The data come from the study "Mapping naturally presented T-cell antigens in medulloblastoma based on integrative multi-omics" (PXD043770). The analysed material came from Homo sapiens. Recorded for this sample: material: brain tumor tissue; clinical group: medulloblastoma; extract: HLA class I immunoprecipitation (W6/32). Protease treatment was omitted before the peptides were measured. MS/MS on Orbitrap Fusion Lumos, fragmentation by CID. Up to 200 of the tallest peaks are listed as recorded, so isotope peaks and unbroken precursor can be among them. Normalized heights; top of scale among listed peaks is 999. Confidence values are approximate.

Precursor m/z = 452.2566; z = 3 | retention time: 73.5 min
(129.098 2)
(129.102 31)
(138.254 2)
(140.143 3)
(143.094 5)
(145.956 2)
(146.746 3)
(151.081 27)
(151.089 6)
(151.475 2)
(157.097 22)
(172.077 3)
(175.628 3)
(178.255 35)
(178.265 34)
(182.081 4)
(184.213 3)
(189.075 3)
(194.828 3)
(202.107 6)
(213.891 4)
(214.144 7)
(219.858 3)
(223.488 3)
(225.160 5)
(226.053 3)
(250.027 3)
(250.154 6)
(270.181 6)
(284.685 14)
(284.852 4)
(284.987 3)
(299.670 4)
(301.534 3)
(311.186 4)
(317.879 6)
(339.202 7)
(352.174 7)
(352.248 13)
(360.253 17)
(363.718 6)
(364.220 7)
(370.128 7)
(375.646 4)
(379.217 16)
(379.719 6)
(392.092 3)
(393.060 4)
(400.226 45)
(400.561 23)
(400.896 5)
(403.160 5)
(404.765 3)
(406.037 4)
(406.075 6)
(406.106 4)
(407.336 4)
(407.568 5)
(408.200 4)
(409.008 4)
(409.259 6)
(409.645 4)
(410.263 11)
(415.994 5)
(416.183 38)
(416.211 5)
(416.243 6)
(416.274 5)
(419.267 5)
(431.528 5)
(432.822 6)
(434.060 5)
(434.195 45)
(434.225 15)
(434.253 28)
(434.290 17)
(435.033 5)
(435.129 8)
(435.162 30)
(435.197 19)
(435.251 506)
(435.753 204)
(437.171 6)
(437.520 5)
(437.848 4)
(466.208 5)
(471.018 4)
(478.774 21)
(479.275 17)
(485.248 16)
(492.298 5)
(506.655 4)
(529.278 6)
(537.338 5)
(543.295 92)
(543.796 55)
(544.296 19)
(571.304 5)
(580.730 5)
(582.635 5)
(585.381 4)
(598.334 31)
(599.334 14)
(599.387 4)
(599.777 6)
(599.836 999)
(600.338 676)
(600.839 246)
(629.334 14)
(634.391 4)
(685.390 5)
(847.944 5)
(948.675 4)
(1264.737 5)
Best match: GVLEMVKIFRY (prob. 99%)
PTMs: none
Error: +0.1 ppm
Matched intensity: 63%
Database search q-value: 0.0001
Order taken from the database: G1-V2, M5-V6, F9-R10
Peaks accounted for: y(1) 182.08, y(3) 485.25, y(4) 598.33, y(4) 2+ 299.67, y(5) 2+ 363.72, y(7) 2+ 478.77, y(8) 2+ 543.30, y(9) 2+ 599.84, y(9) 3+ 400.23, b(2) 157.10, b(3) 270.18, b(6) 629.33, b(7) 2+ 379.22, a(2) 129.10, b(7) 2+ isotope 379.72, y(9) 3+ isotope 400.56, y(9) 3+ 2nd isotope 400.90, y(7) 2+ isotope 479.28, y(8) 2+ isotope 543.80, y(8) 2+ 2nd isotope 544.30, y(4) isotope 599.33, y(9) 2+ isotope 600.34, y(9) 2+ 2nd isotope 600.84